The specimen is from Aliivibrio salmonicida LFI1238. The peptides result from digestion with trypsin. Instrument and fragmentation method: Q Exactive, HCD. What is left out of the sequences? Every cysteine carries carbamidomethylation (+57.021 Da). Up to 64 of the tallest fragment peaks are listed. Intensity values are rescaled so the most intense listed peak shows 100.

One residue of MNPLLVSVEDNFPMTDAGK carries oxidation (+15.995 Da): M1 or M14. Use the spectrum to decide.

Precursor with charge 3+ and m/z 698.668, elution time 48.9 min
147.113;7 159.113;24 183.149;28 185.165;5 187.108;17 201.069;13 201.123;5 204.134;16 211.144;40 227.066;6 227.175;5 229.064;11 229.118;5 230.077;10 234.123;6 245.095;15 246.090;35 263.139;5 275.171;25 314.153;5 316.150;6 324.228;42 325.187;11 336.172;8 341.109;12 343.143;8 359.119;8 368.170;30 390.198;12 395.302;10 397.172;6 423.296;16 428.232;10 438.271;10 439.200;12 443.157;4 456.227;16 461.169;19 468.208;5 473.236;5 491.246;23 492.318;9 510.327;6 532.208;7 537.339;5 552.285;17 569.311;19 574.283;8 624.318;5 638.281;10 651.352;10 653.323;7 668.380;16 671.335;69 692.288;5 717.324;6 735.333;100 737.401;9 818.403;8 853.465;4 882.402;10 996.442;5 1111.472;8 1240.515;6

There is a fit between b(2) at 246.090, y(7)^2 at 368.170 and y(7) at 735.333 and M14, and none between b(2) at 246.090, y(7)^2 at 368.170 and y(7) at 735.333 and M1. The residue carrying it is M14: MNPLLVSVEDNFPM[+15.9949]TDAGK.

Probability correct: 0.99
Assignments:
735.33  y(7)
671.34  y(7)-CH4SO
324.23  internal PLL
211.14  internal PL
246.09  b(2)
368.17  y(7)^2
183.15  internal PL-CO
275.17  y(3)
491.25  y(5)
461.17  internal PM[+15.9949]TD
569.31  b(5)
552.29  b(5)-NH3
187.11  y(2)-NH3
668.38  b(6)
423.30  internal PLLV
456.23  b(4)
204.13  y(2)
245.10  internal PM[+15.9949]
390.20  y(4)
341.11  internal EDN-H2O
439.20  b(4)-NH3
229.06  b(2)-NH3
325.19  internal NPL
882.40  y(8)
651.35  b(6)-NH3
438.27  internal NPLL
638.28  y(6)
230.08  internal DN
428.23  a(4)
737.40  b(7)-H2O
359.12  internal EDN
343.14  b(3)
574.28  y(6)-CH4SO
1111.47  y(10)
336.17  y(7)-CH4SO^2
818.40  y(8)-CH4SO
147.11  y(1)
532.21  internal PM[+15.9949]TDA
316.15  internal SVE
717.32  y(7)-H2O
1240.52  y(11)
510.33  internal PLLVS
996.44  y(9)
229.12  internal VE
473.24  y(5)-H2O
201.12  internal VE-CO
227.18  internal LL